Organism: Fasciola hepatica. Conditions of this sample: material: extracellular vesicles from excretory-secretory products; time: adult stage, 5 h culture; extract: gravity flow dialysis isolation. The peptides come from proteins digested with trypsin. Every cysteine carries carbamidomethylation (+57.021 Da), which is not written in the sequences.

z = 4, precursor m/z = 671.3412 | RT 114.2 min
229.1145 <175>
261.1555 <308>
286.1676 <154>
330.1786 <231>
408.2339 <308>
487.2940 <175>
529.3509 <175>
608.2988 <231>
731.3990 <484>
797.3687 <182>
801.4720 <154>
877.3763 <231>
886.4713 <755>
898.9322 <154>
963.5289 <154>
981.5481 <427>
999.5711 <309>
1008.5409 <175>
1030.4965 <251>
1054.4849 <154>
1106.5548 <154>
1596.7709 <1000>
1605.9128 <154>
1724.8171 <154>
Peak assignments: [(731.40, "y6"), (981.55, "y8"), (1596.77, "y13"), (898.93, "y15^2+"), (487.29, "b5"), (886.47, "b9"), (963.53, "y8-H2O")]
Ranked matches:
1) KGSTLGNIDLSPEEMEHLESVLQR: 0.60
2) anything else: 0.40
Measured neutral mass: 2681.336 Da